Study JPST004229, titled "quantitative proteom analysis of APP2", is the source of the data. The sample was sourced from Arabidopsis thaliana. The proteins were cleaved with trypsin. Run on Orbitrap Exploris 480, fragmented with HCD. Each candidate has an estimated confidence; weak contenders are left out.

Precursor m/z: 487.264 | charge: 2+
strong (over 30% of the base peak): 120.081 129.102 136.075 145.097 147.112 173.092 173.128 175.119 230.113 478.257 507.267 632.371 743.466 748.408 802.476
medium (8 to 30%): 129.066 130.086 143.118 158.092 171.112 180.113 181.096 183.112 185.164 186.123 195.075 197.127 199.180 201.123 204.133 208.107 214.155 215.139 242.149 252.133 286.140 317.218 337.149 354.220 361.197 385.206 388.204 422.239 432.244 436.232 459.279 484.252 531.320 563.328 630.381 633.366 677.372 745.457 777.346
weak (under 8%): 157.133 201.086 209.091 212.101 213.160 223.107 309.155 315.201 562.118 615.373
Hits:
* QPAGIAGFGR (0.99)
Bond coverage: 5 of 9
Observed mass: 972.513 Da
Peak annotations: 175.119 (y1+), 436.232 (y4+), 507.267 (y5+), 677.372 (y7+), 748.408 (y8+), 158.092 (y1-NH3+), 361.197 (y3-H2O+), 208.107 (b2-H2O+), 209.091 (b2-NH3+), 337.149 (b4-NH3+), 478.257 (precursor-H2O++), 242.149 (int AGI), 120.081 (immonium F)
Likely interfering peptide: TQLVVDAVK (2+), giving 147.112 (y1+), 230.113 (b2+), 317.218 (y3+), 432.244 (y4+), 630.381 (y6+), 743.466 (y7+)